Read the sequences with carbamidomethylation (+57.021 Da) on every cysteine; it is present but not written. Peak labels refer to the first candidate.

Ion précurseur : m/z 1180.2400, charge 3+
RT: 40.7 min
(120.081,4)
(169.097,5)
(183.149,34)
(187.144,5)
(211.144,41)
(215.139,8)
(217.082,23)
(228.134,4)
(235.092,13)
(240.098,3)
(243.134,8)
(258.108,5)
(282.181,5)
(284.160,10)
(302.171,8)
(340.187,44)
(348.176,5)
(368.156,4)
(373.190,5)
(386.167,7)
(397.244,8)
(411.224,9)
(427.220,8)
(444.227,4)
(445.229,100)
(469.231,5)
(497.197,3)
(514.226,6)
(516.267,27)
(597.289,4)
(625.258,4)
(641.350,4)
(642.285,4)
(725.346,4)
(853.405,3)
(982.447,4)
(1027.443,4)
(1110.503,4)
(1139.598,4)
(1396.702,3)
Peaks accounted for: 235.092 = y2 +ES, 348.176 = y3 +L, 445.229 = y4 +P, 516.267 = y5 +A, 215.139 = b2 +TL, 302.171 = b3 +S, 641.350 = b6 +LPE, 1139.598 = b10, 1396.702 = b12 +QE, 217.082 = y2-H2O, 427.220 = y4-H2O, 284.160 = b3-H2O, 397.244 = b4-H2O, 187.144 = a2, 169.097 = int AP, 183.149 = int LP-CO, 211.144 = int LP, 228.134 = int QV, 240.098 = int EQ-H2O, 243.134 = int EL, 258.108 = int EQ, 282.181 = int LAP, 340.187 = int LPE, 368.156 = int EQQ-H2O, 373.190 = int QML, 386.167 = int EQQ, 411.224 = int APLE, 444.227 = int QMLA, 469.231 = int PELE, 514.226 = int EQQQ, 597.289 = int PELEQ, 725.346 = int PELEQQ
Rank 1: TLSLPELEQQQEQQQEQQQEQVQMLAPLES selected as M+1
Certainty: 0.75

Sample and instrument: Biological source: Homo sapiens. Sample details: material: blood plasma; clinical group: obesity; extract: undepleted plasma digest. Precursors were fragmented using HCD.